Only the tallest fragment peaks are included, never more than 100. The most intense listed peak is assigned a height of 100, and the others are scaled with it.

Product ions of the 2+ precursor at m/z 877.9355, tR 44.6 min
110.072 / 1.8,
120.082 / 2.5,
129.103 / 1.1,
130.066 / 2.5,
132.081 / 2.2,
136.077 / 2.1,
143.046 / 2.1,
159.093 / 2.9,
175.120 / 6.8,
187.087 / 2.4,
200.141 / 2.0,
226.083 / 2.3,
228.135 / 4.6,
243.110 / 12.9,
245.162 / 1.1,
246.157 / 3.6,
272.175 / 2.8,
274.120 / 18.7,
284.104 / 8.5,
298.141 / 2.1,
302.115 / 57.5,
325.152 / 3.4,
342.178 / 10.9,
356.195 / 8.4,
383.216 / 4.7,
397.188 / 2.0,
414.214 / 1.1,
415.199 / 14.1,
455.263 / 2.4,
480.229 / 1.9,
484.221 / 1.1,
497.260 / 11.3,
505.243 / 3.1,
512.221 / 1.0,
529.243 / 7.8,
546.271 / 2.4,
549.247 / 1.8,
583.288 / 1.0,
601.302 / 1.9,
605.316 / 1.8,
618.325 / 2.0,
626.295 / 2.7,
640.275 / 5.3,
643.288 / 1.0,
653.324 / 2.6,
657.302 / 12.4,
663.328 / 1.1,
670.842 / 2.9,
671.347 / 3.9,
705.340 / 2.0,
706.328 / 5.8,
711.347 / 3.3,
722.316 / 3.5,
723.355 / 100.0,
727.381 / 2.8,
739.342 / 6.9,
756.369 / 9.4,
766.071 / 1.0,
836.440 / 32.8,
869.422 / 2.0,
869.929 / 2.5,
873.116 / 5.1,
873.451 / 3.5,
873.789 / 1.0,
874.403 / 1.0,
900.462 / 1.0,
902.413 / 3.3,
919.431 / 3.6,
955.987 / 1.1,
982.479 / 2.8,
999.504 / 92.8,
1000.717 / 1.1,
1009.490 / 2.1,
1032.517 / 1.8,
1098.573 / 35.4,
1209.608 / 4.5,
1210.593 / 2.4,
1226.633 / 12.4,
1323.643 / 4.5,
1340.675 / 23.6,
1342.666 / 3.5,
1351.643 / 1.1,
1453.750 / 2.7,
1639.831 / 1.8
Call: DWINQVYLPENHAR
Certainty: 99%
Chemical formula: C79H115N23O23
Error: +1.6 ppm
Backbone bonds with an ion: 12 of 13
Source protein: 1-aminocyclopropane-1-carboxylate synthase-like protein 1 (ACCS, Q96QU6)
Location: 371-384
Order not fixed by the main ion series: P9-E10
Peaks accounted for:
110.07	imm(H)
136.08	imm(Y)
159.09	imm(W)
175.12	y1
200.14	int(IN-CO)
228.14	int(IN)
243.11	int(NQ)
246.16	y2
274.12	a2
284.10	b2-H2O
302.12	b2
342.18	int(NQV)
356.20	int(INQ)
383.22	y3
397.19	b3-H2O
414.21	int(WIN)
415.20	b3
455.26	int(INQV)
480.23	y4-NH3
497.26	y4
505.24	int(NQVY)
529.24	b4
549.25	int(PENHA)
640.28	b5-NH3
657.30	b5
670.84	y11²⁺
671.35	y11²⁺+i
705.34	y6-H2O
706.33	y6-NH3
723.36	y6
727.38	y12²⁺
739.34	b6-NH3
756.37	b6
836.44	y7
869.42	p-NH3²⁺
869.93	p-NH3²⁺+i
902.41	b7-NH3
919.43	b7
982.48	y8-NH3
999.50	y8
1032.52	b8
1098.57	y9
1209.61	y10-NH3
1226.63	y10
1323.64	y11-NH3
1340.68	y11
1453.75	y12
1639.83	y13

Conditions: Sample organism: Homo sapiens. Protein digestion was performed with trypsin. The peptide ions were fragmented by HCD.